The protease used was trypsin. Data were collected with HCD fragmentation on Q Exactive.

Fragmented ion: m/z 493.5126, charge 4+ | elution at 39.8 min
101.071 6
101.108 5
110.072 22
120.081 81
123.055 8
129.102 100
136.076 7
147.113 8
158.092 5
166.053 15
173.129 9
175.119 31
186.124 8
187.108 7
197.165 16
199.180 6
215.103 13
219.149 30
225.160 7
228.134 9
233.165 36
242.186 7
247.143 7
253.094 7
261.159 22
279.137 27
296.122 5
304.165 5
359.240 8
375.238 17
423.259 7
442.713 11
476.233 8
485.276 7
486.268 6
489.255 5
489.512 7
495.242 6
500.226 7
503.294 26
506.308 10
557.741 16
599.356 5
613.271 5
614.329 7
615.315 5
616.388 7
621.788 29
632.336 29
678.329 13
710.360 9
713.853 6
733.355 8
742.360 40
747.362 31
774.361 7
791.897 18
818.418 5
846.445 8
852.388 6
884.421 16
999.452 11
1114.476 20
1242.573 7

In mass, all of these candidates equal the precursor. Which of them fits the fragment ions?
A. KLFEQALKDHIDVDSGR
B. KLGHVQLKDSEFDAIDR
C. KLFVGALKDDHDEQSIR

Option C. How many b and y ions does each candidate match? 3 for A, 2 for B and 21 for C.

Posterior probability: 99%
Labelled peaks: 175.119 [y1+] | 375.238 [y3+] | 503.294 [y4+] | 632.336 [y5+] | 747.362 [y6+] | 884.421 [y7+] | 442.713 [y7++] | 999.452 [y8+] | 500.226 [y8++] | 1114.476 [y9+] | 557.741 [y9++] | 1242.573 [y10+] | 621.788 [y10++] | 678.329 [y11++] | 713.853 [y12++] | 476.233 [y12+++] | 742.360 [y13++] | 495.242 [y13+++] | 791.897 [y14++] | 242.186 [b2+] | 616.388 [b6+] | 158.092 [y1-NH3+] | 486.268 [y4-NH3+] | 614.329 [y5-H2O+] | 615.315 [y5-NH3+] | 613.271 [y10-NH3++] | 733.355 [y13-H2O++] | 225.160 [b2-NH3+] | 186.124 [b3-H2O++] | 599.356 [b6-NH3+] | 101.108 [a1+] | 489.255 [precursor-NH3++++] | 219.149 [FV-CO internal] | 228.134 [VGA internal] | 233.165 [LF-CO internal] | 247.143 [FV internal] | 253.094 [DH internal] | 261.159 [LF internal] | 304.165 [FVG internal] | 101.071 [immonium Q] | 110.072 [immonium H] | 120.081 [immonium F]